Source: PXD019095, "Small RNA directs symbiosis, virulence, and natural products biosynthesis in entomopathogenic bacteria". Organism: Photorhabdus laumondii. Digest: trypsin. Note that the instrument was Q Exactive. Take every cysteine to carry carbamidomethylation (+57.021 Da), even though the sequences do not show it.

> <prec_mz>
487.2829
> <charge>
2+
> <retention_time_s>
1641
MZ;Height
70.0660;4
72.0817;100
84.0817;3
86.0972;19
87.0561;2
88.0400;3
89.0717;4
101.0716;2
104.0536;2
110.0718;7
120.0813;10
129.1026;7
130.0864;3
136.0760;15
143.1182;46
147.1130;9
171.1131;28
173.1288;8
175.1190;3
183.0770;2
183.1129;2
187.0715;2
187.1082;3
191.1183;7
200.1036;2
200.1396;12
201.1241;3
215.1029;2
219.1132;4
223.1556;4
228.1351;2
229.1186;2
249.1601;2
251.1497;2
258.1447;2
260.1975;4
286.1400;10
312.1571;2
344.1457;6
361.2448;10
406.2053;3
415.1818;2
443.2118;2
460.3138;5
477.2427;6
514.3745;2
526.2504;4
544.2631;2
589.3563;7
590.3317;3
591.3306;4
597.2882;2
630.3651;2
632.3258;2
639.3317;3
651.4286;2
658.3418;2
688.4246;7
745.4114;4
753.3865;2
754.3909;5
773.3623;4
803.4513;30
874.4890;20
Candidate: VADVEVTIK, 0.99
Elemental formula: C43H76N10O15; Calculated monoisotopic mass: 972.5492 Da; Error: +2.1 ppm; Matched intensity: 71%; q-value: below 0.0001; Organism: Photorhabdus laumondii; Observed mass: 972.551 Da
Peak annotations: 72.0817 = Imm-V, 84.0817 = Imm-K-NH3, 86.0972 = Imm-L/I, 88.0400 = Imm-D, 129.1026 = y1-H2O, 130.0864 = y1-NH3, 143.1182 = a2, 147.1130 = y1, 171.1131 = b2, 173.1288 = int VT-CO, 183.1129 = int VT-H2O, 187.0715 = int AD, 187.1082 = int DV-CO, 201.1241 = int VT, 215.1029 = int DV, 229.1186 = int VE, 258.1447 = a3, 260.1975 = y2, 286.1400 = b3, 344.1457 = int DVE, 361.2448 = y3, 415.1818 = int ADVE, 443.2118 = int DVEV, 460.3138 = y4, 589.3563 = y5, 688.4246 = y6, 803.4513 = y7, 874.4890 = y8